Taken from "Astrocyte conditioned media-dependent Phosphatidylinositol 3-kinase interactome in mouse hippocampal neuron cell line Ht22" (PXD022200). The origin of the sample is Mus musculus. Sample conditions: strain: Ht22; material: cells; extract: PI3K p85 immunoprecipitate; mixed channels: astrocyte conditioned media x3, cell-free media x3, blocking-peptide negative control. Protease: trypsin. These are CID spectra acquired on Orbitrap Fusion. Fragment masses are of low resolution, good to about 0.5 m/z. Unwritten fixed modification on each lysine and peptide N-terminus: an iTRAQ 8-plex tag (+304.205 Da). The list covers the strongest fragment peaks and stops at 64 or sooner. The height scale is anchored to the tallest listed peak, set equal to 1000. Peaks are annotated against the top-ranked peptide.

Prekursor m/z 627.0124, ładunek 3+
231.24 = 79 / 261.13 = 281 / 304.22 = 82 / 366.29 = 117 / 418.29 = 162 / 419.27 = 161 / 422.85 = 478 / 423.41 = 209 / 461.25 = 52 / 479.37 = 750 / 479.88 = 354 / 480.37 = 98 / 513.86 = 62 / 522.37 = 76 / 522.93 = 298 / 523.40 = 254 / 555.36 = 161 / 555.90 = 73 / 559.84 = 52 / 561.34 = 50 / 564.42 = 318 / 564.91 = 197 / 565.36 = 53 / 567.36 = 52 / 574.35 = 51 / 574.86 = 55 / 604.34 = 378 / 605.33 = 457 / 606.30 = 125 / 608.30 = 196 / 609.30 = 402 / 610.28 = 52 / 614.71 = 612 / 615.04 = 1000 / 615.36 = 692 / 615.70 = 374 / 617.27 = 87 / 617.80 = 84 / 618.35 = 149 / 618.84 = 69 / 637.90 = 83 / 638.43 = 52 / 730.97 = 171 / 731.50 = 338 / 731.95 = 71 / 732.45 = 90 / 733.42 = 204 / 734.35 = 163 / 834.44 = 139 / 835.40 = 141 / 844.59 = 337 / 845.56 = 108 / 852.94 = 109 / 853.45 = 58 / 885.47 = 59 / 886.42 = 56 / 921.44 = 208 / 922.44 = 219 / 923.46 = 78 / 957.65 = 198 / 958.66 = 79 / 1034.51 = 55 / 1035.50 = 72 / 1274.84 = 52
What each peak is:
y2+ +ER	304.22
y3+ +N	418.29
y4+ +W	604.34
y5+ +E	733.42
y6+ +T	834.44
y7+ +S	921.44
y7++	461.25
y8+ +I	1034.51
y9++ +L	574.35
b3+ +AIE	618.35
b4+ +I	731.50
b4++	366.29
b5+ +L	844.59
b5++	422.85
b6+ +I	957.65
b6++	479.37
b7++ +S	522.93
b9+ +TE	1274.84
b9++	637.90
b10++ +W	730.97
b12++ +NE	852.94
b7-H2O++	513.86
b8-H2O++	564.42
b5+ isotope	845.56
b6+ isotope	958.66
Top hit: AIEILISTEWNER with an M+1 precursor
Match confidence: more likely than not, 70%
Lower-ranked matches: AIEILISTEWN[Deamidated]ER (less likely, 20%)
Deamidation and a 13C precursor both add about 1 Da.
Source protein: Phosphatidylinositol 3-kinase regulatory subunit alpha (Pik3r1, P26450)
Position in protein: 289-301
Taxon: Mus musculus
Neutral mass: 1878.015 Da (M+1 peak)